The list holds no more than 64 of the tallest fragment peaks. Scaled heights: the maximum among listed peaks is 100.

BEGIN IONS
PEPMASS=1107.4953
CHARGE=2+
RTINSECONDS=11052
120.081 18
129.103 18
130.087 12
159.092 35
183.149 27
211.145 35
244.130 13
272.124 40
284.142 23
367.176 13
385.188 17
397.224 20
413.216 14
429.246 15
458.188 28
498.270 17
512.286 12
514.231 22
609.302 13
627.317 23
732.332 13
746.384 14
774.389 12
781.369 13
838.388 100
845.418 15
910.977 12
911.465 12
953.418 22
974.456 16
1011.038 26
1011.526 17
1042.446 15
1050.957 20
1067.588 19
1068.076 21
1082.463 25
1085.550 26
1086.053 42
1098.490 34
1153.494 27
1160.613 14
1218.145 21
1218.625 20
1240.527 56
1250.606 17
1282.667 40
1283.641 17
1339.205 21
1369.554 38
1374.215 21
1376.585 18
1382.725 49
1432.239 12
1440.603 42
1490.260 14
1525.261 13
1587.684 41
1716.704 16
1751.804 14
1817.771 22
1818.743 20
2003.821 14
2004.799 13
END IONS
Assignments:
- 781.369: y6
- 838.388: y7
- 953.418: y8
- 1082.463: y9
- 1153.494: y10
- 1240.527: y11
- 1369.554: y12
- 1440.603: y13
- 1587.684: y14
- 1716.704: y15
- 1817.771: y16
- 2003.821: y17
- 1050.957: y18^2
- 211.145: b2
- 397.224: b3
- 498.270: b4
- 627.317: b5
- 774.389: b6
- 845.418: b7
- 974.456: b8
- 1376.585: b12
- 1042.446: y18-NH3^2
- 609.302: b5-H2O
- 183.149: a2
- 746.384: a6
- 1098.490: precursor-H2O^2
- 367.176: PWT-H2O internal
- 385.188: PWT internal
- 514.231: PWTE internal
- 732.332: PWTEFA internal
- 120.081: imm(F)
- 159.092: imm(W)
ID: LPWTEFAESAEDGPTTRFC[Carbamidomethyl]
Match confidence: very strong
Modified residues: carbamidomethylation on C19; Intensity explained: 56%; Bonds covered: 13 of 18; Protein: Beta-ureidopropionase (UPB1, Q9UBR1); Taxon: Homo sapiens; Residues whose order the peaks leave open: P14-C19

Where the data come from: In terms of species, the sample is from Homo sapiens. Experimental condition: method: Q Exactive, LC-MS/MS. Spectra were acquired by HCD fragmentation.